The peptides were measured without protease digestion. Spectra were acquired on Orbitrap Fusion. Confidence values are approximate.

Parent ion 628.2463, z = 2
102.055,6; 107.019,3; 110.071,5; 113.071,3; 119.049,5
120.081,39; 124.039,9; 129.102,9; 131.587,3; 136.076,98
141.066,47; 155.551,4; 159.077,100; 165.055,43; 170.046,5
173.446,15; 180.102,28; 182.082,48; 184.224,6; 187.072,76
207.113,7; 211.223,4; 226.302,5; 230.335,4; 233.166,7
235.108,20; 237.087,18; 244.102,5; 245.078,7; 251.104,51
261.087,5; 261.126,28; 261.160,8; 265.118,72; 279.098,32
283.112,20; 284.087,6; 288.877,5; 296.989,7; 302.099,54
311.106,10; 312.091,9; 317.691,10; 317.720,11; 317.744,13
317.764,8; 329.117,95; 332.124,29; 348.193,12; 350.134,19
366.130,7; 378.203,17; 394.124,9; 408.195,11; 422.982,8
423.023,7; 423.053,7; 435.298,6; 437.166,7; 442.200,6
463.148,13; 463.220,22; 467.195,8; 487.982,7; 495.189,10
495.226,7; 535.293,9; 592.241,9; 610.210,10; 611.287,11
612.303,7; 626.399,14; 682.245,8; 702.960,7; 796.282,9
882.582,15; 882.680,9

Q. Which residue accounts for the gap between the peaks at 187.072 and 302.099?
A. A gap of 115.027 fits aspartate (D), residue mass 115.027.

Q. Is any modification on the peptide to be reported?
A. Yes, as follows: oxidation on M9.

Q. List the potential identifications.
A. GEDYDSFLM(ox)Y
Est. probability: 0.99
Alternative assignments: n/a

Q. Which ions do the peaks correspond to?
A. 102.055 is immonium E, 120.081 is immonium F, 136.076 is immonium Y, 159.077 is a2, 182.082 is y1, 187.072 is b2, 265.118 is y2-CH4SO, 284.087 is b3-H2O, 302.099 is b3, 311.106 is y2-H2O, 329.117 is y2, 332.124 is internal DSF-H2O, 348.193 is internal SFL, 350.134 is internal DSF, 366.130 is internal YDS, 378.203 is y3-CH4SO, 394.124 is internal DYD, 408.195 is internal FLM(ox), 442.200 is y3, 463.220 is internal DSFL, 495.226 is internal SFLM(ox), 612.303 is y5-CH4SO, 796.282 is b7-H2O

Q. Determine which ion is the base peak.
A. The ion at m/z 159.077 is a2, corresponding to the first 2 residues (GE), charge 1+, minus CO.

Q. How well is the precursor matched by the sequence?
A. A theoretical m/z of 628.2448 puts the error at +2.4 ppm.

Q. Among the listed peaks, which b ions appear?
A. b2 and b3.

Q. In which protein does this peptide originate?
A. Integrin beta-4 (ITGB4, P16144), residues 1340 to 1349.